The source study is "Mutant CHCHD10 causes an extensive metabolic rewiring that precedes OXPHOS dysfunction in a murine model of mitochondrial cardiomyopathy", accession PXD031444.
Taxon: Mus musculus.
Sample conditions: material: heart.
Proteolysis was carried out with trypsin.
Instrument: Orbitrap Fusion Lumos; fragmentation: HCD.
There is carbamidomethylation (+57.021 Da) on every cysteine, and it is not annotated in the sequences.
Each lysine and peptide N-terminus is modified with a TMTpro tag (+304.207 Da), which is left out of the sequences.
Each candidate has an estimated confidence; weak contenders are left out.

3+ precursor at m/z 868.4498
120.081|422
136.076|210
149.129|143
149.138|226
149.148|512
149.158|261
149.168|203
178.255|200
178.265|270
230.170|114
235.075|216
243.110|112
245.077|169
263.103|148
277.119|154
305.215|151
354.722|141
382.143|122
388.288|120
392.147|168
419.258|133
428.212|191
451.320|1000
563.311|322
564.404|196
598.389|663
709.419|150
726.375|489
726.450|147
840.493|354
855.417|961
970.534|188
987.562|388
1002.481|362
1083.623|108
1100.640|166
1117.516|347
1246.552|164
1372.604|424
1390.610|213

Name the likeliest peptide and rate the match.
NSGYEFDEGSIIFNQFK
Confidence: 0.99

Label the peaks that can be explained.
120.08 F immonium, 136.08 Y immonium, 243.11 int(NQ), 245.08 int(DE), 263.10 int(FD), 277.12 int(EF), 305.22 cleaved tag, 392.15 int(EFD), 419.26 b1, 451.32 y1, 563.31 b3, 598.39 y2, 709.42 y3-NH3, 726.38 b4, 726.45 y3, 840.49 y4, 855.42 b5, 970.53 y5-NH3, 987.56 y5, 1002.48 b6, 1083.62 y6-NH3, 1100.64 y6, 1117.52 b7, 1246.55 b8, 1372.60 b10-H2O, 1390.61 b10